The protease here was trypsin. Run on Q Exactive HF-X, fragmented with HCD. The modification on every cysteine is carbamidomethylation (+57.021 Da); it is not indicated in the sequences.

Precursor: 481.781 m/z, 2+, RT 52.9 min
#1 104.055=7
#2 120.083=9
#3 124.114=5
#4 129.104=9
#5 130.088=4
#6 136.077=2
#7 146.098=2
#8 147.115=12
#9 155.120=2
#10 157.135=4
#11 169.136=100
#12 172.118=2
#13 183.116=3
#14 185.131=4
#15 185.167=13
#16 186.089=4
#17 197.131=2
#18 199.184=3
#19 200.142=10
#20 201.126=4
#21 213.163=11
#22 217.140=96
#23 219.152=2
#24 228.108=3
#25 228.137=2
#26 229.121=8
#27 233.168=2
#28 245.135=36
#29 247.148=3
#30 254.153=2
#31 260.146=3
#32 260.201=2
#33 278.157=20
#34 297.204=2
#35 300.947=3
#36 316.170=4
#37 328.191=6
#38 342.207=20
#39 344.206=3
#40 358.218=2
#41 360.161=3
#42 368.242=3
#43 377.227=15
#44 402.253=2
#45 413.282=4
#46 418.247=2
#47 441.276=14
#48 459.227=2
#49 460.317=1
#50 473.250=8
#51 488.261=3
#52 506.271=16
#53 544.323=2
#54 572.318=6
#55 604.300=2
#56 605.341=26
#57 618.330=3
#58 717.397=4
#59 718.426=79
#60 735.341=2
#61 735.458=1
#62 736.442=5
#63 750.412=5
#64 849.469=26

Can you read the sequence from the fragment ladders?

At charge 2+, a precursor m/z of 481.781 gives a neutral mass of 961.547 Da.

y ladder from the C-terminus, baseline water + proton = 19.018:
y1 147.115: +128.097 = K
y2 278.157: +131.042 = M
y3 377.227: +99.070 = V
y4 506.271: +129.044 = E
y5 605.341: +99.070 = V
y6 718.426: +113.085 = L/I
y7 849.469: +131.043 = M
Last y ion to whole peptide (MH+): 113.09 = L/I

Stepping through the b ions from the N-terminus, beginning from a proton (1.007):
b2 245.135: +244.128 = a mass that would fit F + P, or L/I + M
b3 358.218: +113.083 = L/I

The matching peptide is LMLVEVMK; 961.534 Da is its calculated mass. Note that the steps do not separate L from I.

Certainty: 0.99
Peak identities: 147.115 = y1, 278.157 = y2, 377.227 = y3, 506.271 = y4, 605.341 = y5, 718.426 = y6, 849.469 = y7, 245.135 = b2, 358.218 = b3, 129.104 = y1-H2O, 130.088 = y1-NH3, 260.146 = y2-H2O, 488.261 = y4-H2O, 217.140 = a2, 185.167 = internal-LV-CO, 201.126 = internal-VE-CO, 213.163 = internal-LV, 229.121 = internal-VE, 328.191 = internal-VEV, 342.207 = internal-LVE, 344.206 = internal-MLV, 360.161 = internal-EVM, 441.276 = internal-LVEV, 473.250 = internal-MLVE, 104.055 = imm M